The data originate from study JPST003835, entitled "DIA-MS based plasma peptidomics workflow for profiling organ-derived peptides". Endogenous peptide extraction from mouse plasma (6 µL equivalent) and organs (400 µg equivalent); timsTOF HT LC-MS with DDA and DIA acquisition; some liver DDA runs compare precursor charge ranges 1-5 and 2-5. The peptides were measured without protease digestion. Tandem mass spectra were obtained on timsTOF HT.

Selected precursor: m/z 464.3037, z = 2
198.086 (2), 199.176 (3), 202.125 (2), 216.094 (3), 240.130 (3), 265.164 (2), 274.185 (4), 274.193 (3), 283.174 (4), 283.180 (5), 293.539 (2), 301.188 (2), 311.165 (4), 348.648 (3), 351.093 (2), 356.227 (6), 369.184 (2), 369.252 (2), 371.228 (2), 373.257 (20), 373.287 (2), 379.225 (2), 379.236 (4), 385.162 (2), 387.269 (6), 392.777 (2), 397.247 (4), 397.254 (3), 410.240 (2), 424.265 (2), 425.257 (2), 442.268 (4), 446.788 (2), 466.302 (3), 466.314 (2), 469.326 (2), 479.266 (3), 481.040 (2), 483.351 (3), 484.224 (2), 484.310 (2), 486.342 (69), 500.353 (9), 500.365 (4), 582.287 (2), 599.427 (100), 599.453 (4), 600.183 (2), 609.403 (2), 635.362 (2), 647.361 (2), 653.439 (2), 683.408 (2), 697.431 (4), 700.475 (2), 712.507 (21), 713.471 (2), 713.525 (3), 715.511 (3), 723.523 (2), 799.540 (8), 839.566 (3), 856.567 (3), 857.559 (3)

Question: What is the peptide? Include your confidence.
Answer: AGSLLLVRV
P(correct): 99%
Other possibilities: none in contention

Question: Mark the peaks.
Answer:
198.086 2 b3-H2O
199.176 3 ?
202.125 2 ?
216.094 3 b3
240.130 3 ?
265.164 2 ?
274.185 4 y2
274.193 3 ?
283.174 4 ?
283.180 5 ?
293.539 2 ?
301.188 2 ?
311.165 4 ?
348.648 3 ?
351.093 2 ?
356.227 6 y3-NH3
369.184 2 ?
369.252 2 ?
371.228 2 int GSLL
373.257 20 y3
373.287 2 ?
379.225 2 ?
379.236 4 ?
385.162 2 ?
387.269 6 ?
392.777 2 ?
397.247 4 b8-NH3++
397.254 3 ?
410.240 2 ?
424.265 2 ?
425.257 2 ?
442.268 4 b5
446.788 2 ?
466.302 3 ?
466.314 2 ?
469.326 2 ?
479.266 3 ?
481.040 2 ?
483.351 3 ?
484.224 2 ?
484.310 2 ?
486.342 69 y4
500.353 9 ?
500.365 4 ?
582.287 2 ?
599.427 100 y5
599.453 4 ?
600.183 2 ?
609.403 2 ?
635.362 2 ?
647.361 2 ?
653.439 2 ?
683.408 2 ?
697.431 4 ?
700.475 2 ?
712.507 21 y6
713.471 2 ?
713.525 3 ?
715.511 3 ?
723.523 2 ?
799.540 8 y7
839.566 3 ?
856.567 3 y8
857.559 3 ?

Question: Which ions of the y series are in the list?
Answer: y2, y3, y4, y5, y6, y7 and y8.

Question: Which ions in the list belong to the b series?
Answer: b3 and b5.

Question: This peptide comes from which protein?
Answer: Transferrin receptor protein 2 (Tfr2, Q9JKX3), residues 262 to 270.